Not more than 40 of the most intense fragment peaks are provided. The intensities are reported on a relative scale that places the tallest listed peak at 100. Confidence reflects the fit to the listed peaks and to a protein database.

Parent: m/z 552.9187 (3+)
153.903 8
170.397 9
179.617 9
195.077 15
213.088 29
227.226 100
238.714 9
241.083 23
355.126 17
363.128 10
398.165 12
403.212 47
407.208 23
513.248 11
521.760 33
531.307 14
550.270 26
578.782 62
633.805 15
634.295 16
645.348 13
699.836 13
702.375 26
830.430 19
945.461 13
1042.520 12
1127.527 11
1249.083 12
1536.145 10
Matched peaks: internal PD = 213.09 | b2-H2O = 241.08 | b3-H2O = 355.13 | internal GPDQ = 398.17 | y3 = 403.21 | y7-NH3^2 = 407.21 | y9-NH3^2 = 513.25 | y9^2 = 521.76 | y4 = 531.31 | y10^2 = 550.27 | y11^2 = 578.78 | y12-H2O^2 = 633.81 | y12-NH3^2 = 634.30 | y5 = 645.35 | y13^2 = 699.84 | y6 = 702.38 | y7 = 830.43 | y8 = 945.46 | y9 = 1042.52
Rank 1: EENQGGPDQGNKPMR
Confidence: 99%
Modifications: none | Calculated monoisotopic mass: 1655.7322 Da | Error: +1.3 ppm | Intensity explained: 68% | Source protein: Y-box-binding protein 1 (ybx1, B5DE31) | Observed mass: 1655.734 Da | Specificity: one end was not made by the enzyme | Residues whose order the peaks leave open: N3-Q4, P13-R15

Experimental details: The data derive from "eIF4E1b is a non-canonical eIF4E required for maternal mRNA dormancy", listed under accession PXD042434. Source species: Danio rerio. The study asks how the germline-specific cap-binding protein eIF4E1b stores and represses maternal mRNAs in zebrafish. Interaction partners were identified by anti-GFP immunoprecipitation with mass spectrometry from oocytes and embryos expressing GFP-tagged eIF4E1b or eIF4E1c, with wild-type lysates as bead controls. TMT proteomics of embryo stages and proteomics of mutant gonads were also performed. Digestion was done with trypsin. Fragmented by HCD.